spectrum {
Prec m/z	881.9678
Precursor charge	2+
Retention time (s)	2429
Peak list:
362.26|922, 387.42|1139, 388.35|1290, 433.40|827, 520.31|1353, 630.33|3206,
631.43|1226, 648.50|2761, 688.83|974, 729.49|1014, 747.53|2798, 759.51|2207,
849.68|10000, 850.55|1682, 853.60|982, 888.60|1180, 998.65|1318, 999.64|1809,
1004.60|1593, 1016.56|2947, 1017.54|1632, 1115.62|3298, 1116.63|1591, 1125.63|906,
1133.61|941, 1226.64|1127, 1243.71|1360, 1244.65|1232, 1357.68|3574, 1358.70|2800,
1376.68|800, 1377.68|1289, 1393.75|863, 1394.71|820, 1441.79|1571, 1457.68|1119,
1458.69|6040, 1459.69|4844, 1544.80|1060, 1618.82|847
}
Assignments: 387.42: y3 +VLR; 630.33: y5 +NE; 759.51: y6 +E; 888.60: y7 +E; 1016.56: y8 +Q; 1115.62: y9 +V; 1243.71: y10 +Q; 1357.68: y11 +N; 520.31: b2 +(+304.21)-TN; 648.50: b3 +Q; 747.53: b4 +V; 1004.60: b6 +QE; 1133.61: b7 +E; 1376.68: b9 +NE; 998.65: y8-H2O; 999.64: y8-NH3; 1226.64: y10-NH3; 729.49: b4-H2O; 1458.69: b10-NH3; 1017.54: y8 isotope; 1244.65: y10 isotope; 1459.69: b10-NH3 isotope
ID: (+304.21)-TNQVQEENEVLR
Posterior probability: 99%
Runners-up: none
PTMs: an iTRAQ 8-plex tag on the N-terminus | Molecular formula: C66[13C]7H123N22[15N]O27 | Calculated monoisotopic mass: 1761.9164 Da | Matched intensity: 61% | Observed mass: 1761.921 Da | Order not fixed by the main ion series: N8-E9, V10-R12

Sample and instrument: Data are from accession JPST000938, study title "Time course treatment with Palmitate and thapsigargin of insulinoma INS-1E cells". The sample was prepared from Rattus rattus. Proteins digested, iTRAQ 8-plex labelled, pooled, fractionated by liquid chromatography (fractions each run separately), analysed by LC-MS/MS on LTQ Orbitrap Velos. Digestion was done with trypsin. Instrument = LTQ Orbitrap Velos; fragmentation = CID. Fragment tolerance: 0.5 m/z.